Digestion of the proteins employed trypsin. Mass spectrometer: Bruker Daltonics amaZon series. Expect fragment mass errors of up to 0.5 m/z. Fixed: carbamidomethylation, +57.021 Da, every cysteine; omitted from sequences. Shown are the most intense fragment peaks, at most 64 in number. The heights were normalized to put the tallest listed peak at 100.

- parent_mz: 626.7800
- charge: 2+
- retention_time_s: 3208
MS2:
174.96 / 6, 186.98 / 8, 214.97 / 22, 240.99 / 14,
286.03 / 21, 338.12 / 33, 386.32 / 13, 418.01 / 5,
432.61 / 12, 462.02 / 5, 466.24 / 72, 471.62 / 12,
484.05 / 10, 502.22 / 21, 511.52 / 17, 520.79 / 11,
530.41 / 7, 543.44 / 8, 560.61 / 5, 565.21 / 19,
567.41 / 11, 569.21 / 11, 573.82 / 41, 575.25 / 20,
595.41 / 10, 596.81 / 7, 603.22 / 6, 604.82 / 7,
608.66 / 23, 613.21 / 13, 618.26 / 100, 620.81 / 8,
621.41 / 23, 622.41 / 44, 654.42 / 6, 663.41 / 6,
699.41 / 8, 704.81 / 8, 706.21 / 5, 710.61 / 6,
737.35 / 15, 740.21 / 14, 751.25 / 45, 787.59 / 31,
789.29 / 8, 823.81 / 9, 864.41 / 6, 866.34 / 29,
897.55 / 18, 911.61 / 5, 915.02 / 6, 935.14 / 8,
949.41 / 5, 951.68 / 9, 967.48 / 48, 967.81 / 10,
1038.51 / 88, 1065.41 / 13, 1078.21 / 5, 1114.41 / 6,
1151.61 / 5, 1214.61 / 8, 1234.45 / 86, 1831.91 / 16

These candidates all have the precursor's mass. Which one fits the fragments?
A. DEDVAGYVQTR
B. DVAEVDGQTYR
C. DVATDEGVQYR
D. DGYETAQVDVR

Option C.

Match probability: 99%
Peaks accounted for: 174.96 is y1; 338.12 is y2; 466.24 is y3; 565.21 is y4; 622.41 is y5; 751.25 is y6; 866.34 is y7; 967.48 is y8; 1038.51 is y9; 569.21 is y10++; 214.97 is b2; 286.03 is b3; 502.22 is b5; 787.59 is b8; 1078.21 is b10; 949.41 is y8-H2O; 613.21 is b6-H2O; 897.55 is b9-H2O; 186.98 is a2; 603.22 is a6; 484.05 is b5-H2O or y8++